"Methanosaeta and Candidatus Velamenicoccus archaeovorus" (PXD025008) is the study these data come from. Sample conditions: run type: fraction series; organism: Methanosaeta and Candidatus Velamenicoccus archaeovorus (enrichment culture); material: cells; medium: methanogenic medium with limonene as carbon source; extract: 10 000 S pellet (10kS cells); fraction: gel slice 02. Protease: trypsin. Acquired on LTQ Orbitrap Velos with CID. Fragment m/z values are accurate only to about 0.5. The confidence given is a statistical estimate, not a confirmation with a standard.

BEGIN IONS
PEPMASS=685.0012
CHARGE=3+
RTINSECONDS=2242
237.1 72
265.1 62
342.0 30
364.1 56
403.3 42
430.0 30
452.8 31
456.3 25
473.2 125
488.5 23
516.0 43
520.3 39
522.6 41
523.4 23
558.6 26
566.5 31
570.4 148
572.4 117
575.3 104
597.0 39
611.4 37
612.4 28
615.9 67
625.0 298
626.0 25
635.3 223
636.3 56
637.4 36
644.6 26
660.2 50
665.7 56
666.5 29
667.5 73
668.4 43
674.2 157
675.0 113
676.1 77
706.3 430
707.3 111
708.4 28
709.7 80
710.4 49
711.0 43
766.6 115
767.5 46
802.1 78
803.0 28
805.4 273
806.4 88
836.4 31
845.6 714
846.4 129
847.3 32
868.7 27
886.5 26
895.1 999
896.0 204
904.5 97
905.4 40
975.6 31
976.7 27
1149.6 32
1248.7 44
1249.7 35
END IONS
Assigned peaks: 237.1 a2; 265.1 b2; 364.1 b3; 403.3 y9++; 452.8 y10++; 473.2 y14+++; 520.3 y6; 575.3 b10++; 625.0 b11++; 635.3 y7; 636.3 y7 M+1; 674.2 b12++; 706.3 y8; 707.3 y8 M+1; 766.6 y15++; 802.1 y16++; 805.4 y9; 806.4 y9 M+1; 845.6 y17++; 868.7 b16++; 895.1 y18++; 904.5 y10; 905.4 y10 M+1; 975.6 b9; 1149.6 b10; 1248.7 b11; 1249.7 b11 M+1
Best match: TYVSADKPIC[Propionamide]VVADDSGGGK
Estimated confidence: 0.99
Mods: propionamide on C10
Chemical formula: C87H141N23O32S
Error: -0.8 ppm
Matched intensity: 69%
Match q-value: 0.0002
Order not shown by the fragments: T1-Y2, K7-I9, D15-S16, G17-K20